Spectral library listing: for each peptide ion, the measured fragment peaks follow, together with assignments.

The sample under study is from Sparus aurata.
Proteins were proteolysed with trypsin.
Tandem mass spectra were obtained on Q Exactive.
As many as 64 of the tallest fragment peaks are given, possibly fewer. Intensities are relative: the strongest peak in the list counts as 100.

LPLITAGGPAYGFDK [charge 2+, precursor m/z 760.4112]
120.0805	25	imm. F
124.8459	17	?
128.6758	17	?
129.1021	28	y1-H2O
183.1493	41	a2
185.1284	50	?
196.5507	27	?
211.1442	100	b2
215.2858	16	?
240.5300	17	?
241.5558	17	?
256.1660	30	?
262.1392	17	y2
324.2272	59	b3
344.6279	21	?
389.0517	19	?
395.1247	22	?
419.5897	22	?
466.2294	43	y4
491.3014	19	?
564.7197	18	?
611.0498	19	?
643.6635	20	?
670.3912	19	?
786.2116	30	?
816.7396	20	?
833.3368	21	?
911.4230	39	y9
982.4512	25	y10
1019.0266	29	?
1083.5032	33	y11
1149.5713	32	?
1166.4847	22	?
1166.9208	18	?
1196.5818	24	y12
1247.7728	19	?
1355.2833	20	?
How sure: 0.99